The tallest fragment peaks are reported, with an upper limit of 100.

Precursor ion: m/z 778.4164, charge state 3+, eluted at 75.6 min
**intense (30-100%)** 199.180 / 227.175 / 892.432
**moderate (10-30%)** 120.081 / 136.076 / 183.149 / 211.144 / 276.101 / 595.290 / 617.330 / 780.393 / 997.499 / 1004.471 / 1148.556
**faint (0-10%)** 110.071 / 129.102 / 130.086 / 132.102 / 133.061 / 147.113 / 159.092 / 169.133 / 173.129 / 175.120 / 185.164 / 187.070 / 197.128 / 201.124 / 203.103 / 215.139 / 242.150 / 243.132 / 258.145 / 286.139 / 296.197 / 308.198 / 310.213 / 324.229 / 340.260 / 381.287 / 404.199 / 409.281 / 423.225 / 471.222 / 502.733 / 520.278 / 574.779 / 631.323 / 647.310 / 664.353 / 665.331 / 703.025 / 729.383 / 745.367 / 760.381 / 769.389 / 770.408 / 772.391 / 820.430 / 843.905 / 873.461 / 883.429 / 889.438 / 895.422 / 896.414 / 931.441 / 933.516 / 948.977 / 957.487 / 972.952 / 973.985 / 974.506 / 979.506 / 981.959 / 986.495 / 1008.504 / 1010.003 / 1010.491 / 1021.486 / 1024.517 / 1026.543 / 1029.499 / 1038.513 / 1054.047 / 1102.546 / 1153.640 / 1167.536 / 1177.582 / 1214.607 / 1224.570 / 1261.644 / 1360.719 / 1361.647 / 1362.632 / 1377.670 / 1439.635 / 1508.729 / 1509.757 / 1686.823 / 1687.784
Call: IILPLPPIDHSEIDYPPFEK (99%)
Modified residues: none; Chemical formula: C112H169N23O31; Monoisotopic mass: 2332.2355 Da; Bonds covered: 14 of 19; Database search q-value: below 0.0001; Neutral mass: 2332.227 Da
Peak identities:
ion	m/z
H immonium	110.07
F immonium	120.08
y1-H2O	129.10
y1-NH3	130.09
Y immonium	136.08
y1	147.11
int LP-CO	183.15
a2	199.18
int LP	211.14
int EI-CO	215.14
b2	227.18
int EI	243.13
y2-H2O	258.15
int PLP	308.20
int ILP	324.23
b3	340.26
y3	423.23
int PPFE	471.22
y4	520.28
y5	617.33
y17+++	665.33
y6	780.39
y14++	843.91
y15-H2O++	883.43
y15++	892.43
y7	895.42
y16++	948.98
y17++	997.50
y8	1008.50
y18++	1054.05
y10	1224.57
y11	1361.65

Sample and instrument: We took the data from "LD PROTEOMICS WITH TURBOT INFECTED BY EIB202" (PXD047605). The sample was sourced from Scophthalmus maximus. Experimental condition: material: liver lipid droplets; time: 48 hours post-injection; treatment: PBS injection (control). Proteins were cut into peptides with trypsin. Setup: Q Exactive HF, HCD.